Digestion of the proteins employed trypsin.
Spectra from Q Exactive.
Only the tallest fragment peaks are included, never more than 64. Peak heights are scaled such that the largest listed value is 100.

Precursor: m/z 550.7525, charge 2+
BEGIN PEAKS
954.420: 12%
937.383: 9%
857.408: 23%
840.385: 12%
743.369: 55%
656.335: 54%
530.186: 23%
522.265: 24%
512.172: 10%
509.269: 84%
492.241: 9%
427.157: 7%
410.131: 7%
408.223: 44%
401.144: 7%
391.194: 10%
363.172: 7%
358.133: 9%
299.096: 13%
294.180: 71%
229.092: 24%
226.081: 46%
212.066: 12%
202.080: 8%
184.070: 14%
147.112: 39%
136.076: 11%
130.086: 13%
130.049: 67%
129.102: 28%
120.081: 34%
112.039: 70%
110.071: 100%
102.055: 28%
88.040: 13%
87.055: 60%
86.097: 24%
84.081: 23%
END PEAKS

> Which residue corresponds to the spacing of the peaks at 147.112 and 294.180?
The residue mass of phenylalanine (F) is 147.068, which matches the gap of 147.068.

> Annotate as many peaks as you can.
147.112: y1; 294.180: y2; 408.223: y3; 509.269: y4; 656.335: y5; 743.369: y6; 857.408: y7; 130.049: b1; 358.133: b3; 129.102: y1-H2O; 130.086: y1-NH3; 391.194: y3-NH3; 492.241: y4-NH3; 840.385: y7-NH3; 954.420: y8-NH3; 226.081: b2-H2O; 427.157: b4-H2O; 102.055: a1; 184.070: internal NS-H2O; 202.080: internal NS; 229.092: internal NN; 84.081: imm(K-NH3); 87.055: imm(N); 120.081: imm(F)

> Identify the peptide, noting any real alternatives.
(ac)-SNNSFTNFK
Reliability: 99%
Runners-up: n/a

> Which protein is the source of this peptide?
Glucose-6-phosphate isomerase (PGI1, P12709), residues 2 to 10.

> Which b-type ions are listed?
b1 and b3.